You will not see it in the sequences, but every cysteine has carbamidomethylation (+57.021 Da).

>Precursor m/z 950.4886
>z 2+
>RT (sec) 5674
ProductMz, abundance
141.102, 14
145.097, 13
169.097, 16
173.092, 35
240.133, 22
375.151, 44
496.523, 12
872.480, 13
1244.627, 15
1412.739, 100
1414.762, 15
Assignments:
mz,ion
872.48,y8
1412.74,y14
173.09,b2 +AT
375.15,b4 +SD
145.10,a2
141.10,internal-PA-CO
169.10,internal-PA
240.13,internal-PAA
Leading candidate: ATSDIPAAATEAEALAELR (confidence 90%)
Mods: none; Elemental formula: C80H134N22O31; Calculated mass: 1898.9585 Da; Intensity explained: 86%; Bonds covered: 4 of 18; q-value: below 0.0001; Measured neutral mass: 1898.963 Da; Residues the ladder does not order: A1-T2, S3-D4, P6-E11, A12-R19

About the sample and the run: The sample under study is from Microbacterium sp. LEw-1055. Peptides were generated by digestion with trypsin. Instrument for these spectra: Q Exactive HF.